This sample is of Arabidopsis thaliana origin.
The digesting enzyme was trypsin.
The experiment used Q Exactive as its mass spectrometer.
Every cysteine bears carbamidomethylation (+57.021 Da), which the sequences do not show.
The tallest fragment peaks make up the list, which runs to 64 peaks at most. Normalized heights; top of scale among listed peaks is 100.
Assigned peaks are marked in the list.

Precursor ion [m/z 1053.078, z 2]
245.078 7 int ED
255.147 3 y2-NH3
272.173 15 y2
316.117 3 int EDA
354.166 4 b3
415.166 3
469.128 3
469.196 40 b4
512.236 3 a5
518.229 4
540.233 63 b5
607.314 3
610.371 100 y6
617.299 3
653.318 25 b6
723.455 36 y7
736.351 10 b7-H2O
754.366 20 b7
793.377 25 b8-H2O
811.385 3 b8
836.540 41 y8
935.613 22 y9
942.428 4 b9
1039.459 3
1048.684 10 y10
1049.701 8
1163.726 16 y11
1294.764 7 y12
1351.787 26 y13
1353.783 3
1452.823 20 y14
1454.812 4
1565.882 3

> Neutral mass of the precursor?
2104.141 Da = 2 × (m/z − 1.00728).

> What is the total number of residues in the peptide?
A total of 20 residues.

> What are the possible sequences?
1. (-17.03)-QLEDALTGMDLVIIPAGIPR (99%)

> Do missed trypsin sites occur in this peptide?
The peptide contains none.